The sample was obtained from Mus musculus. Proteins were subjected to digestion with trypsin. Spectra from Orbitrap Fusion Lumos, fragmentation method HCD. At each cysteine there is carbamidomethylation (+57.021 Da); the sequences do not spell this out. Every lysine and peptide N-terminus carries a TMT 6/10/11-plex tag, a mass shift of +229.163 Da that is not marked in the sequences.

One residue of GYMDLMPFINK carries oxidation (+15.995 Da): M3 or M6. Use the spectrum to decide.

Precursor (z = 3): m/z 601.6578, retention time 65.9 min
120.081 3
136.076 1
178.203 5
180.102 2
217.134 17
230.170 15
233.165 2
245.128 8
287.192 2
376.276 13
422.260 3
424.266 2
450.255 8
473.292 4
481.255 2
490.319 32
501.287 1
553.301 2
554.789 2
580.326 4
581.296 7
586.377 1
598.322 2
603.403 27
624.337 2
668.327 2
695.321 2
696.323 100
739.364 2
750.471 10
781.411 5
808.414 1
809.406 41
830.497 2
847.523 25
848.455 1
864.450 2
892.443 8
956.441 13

b_3 at 581.296, b_4 at 696.323 and b_5 at 809.406 can be matched with the modification on M6, but not with it on M3. Modified at M6: GYMDLM[Oxidation]PFINK.

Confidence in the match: 0.99
Fragment matches: [(376.276, "y_1"), (490.319, "y_2"), (603.403, "y_3"), (750.471, "y_4"), (847.523, "y_5"), (424.266, "y_5++"), (287.192, "b_1"), (450.255, "b_2"), (581.296, "b_3"), (696.323, "b_4"), (809.406, "b_5"), (956.441, "b_6"), (473.292, "y_2-NH3"), (586.377, "y_3-NH3"), (830.497, "y_5-NH3"), (892.443, "b_6-CH4SO"), (422.260, "a_2"), (553.301, "a_3"), (668.327, "a_4"), (781.411, "a_5"), (580.326, "p-CH4SO+++"), (217.134, "internal PF-CO"), (245.128, "internal PF"), (120.081, "Imm-F"), (136.076, "Imm-Y"), (230.170, "cleaved tag")]